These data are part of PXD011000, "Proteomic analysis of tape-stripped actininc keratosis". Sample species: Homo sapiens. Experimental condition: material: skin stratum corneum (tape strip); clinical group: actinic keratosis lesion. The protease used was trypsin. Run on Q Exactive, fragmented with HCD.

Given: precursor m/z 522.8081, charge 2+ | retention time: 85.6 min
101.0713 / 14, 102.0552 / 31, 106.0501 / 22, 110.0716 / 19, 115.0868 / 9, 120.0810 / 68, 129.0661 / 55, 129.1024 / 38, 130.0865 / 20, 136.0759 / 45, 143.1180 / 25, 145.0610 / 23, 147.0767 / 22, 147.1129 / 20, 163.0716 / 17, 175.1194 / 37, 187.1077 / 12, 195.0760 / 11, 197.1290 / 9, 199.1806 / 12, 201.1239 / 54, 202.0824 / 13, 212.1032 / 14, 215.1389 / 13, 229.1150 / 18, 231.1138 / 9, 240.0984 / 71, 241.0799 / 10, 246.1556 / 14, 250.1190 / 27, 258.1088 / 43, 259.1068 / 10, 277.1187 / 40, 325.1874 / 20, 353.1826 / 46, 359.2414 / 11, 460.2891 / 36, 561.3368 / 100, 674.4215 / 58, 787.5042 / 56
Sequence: EQLLTTIAR (0.99)
PTMs: none; Elemental formula: C45H81N13O15; Mass error: +4.0 ppm; Explained intensity: 47%; Precursor neutral mass: 1043.602 Da; Order not fixed by the main ion series: E1-Q2
Marked peaks:
101.0713 / 14 "imm(Q)", 102.0552 / 31 "a1", 106.0501 / 22 "?", 110.0716 / 19 "?", 115.0868 / 9 "?", 120.0810 / 68 "?", 129.0661 / 55 "?", 129.1024 / 38 "?", 130.0865 / 20 "?", 136.0759 / 45 "?", 143.1180 / 25 "?", 145.0610 / 23 "?", 147.0767 / 22 "?", 147.1129 / 20 "?", 163.0716 / 17 "?", 175.1194 / 37 "y1", 187.1077 / 12 "?", 195.0760 / 11 "?", 197.1290 / 9 "int(LT-H2O)", 199.1806 / 12 "?", 201.1239 / 54 "?", 202.0824 / 13 "?", 212.1032 / 14 "?", 215.1389 / 13 "int(LT)", 229.1150 / 18 "?", 231.1138 / 9 "?", 240.0984 / 71 "b2-H2O", 241.0799 / 10 "b2-NH3", 246.1556 / 14 "y2", 250.1190 / 27 "?", 258.1088 / 43 "b2", 259.1068 / 10 "?", 277.1187 / 40 "?", 325.1874 / 20 "?", 353.1826 / 46 "b3-H2O", 359.2414 / 11 "y3", 460.2891 / 36 "y4", 561.3368 / 100 "y5", 674.4215 / 58 "y6", 787.5042 / 56 "y7"